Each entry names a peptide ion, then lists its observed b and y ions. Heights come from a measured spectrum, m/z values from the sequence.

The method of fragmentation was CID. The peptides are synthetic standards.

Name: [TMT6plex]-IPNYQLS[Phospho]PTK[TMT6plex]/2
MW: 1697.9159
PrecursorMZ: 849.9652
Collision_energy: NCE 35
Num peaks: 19
343.254 36 b_1
376.276 45 y_1
477.323 2 y_2
491.762 4 y_6++
554.350 3 b_3
573.294 5 y_7++
574.376 100 y_3
630.315 24 y_8++
678.842 7 y_9++
717.413 9 b_4
741.375 8 y_4
854.459 2 y_5
958.556 8 b_6
982.517 1 y_6
1125.554 6 b_7
1145.581 4 y_7
1259.623 23 y_8
1323.655 11 b_9
1356.676 28 y_9

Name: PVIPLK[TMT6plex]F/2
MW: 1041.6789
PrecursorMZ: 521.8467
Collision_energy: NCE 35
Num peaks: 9
197.128 31 b_2
310.213 40 b_3
367.244 6 y_4++
407.265 3 b_4
423.786 18 y_5++
439.307 20 b_6++
636.428 2 y_3
733.481 100 y_4
846.565 11 y_5

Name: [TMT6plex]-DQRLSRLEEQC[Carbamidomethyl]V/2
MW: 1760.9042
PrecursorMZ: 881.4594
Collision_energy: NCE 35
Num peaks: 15
345.197 5 b_1
493.291 2 b_6++
549.833 1 b_7++
614.354 7 b_8++
629.357 1 b_3
664.261 2 y_5
678.875 10 b_9++
709.364 100 y_11++
742.905 4 b_10++
777.345 6 y_6
822.920 15 b_11++
985.574 1 b_6
1020.478 2 y_8
1133.562 3 y_9
1417.722 3 y_11